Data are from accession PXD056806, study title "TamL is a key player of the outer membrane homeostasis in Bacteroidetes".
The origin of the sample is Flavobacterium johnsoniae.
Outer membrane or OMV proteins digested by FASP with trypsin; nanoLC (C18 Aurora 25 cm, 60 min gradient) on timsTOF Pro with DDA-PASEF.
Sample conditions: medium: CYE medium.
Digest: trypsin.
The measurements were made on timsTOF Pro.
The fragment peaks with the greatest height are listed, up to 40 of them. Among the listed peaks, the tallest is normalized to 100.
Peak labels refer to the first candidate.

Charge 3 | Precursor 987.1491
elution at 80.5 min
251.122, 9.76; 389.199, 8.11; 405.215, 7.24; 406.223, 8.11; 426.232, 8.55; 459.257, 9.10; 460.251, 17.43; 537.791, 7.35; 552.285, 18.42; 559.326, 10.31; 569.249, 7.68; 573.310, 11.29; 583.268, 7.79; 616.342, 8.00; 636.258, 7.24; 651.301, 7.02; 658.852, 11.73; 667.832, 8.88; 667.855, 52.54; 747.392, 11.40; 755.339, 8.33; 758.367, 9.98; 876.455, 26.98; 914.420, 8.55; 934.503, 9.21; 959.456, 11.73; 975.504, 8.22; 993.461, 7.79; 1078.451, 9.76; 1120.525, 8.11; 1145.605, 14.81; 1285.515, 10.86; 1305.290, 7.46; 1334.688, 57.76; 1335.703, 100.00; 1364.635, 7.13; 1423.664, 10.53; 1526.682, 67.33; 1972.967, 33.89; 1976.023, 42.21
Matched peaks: y4 460.25, y5 559.33, y7 747.39, y8 876.46, y9 975.50, y10^2+ 537.79, y12 1334.69, y12^2+ 667.86, y24^2+ 1423.66, b3 405.22, b4 552.29, b9 1120.53, b12 1526.68, y12-H2O^2+ 658.85, internal-VPYV 459.26, internal-PELNE 583.27
Interpretation: LQYFDPELNENYVPYVVETSVGLDR, probability 99%
Theoretical neutral mass: 2958.4287 Da | Bond coverage: 12 of 24 | Protein: Glycine--tRNA ligase (glyQS, A0A1M5RV21) | Position in protein: 355-379 | Species: Flavobacterium johnsoniae | Measured neutral mass: 2958.425 Da | Residues whose order the peaks leave open: Q2-Y3, D5-N9, E10-Y12, P14-Y15, T19-S20, G22-R25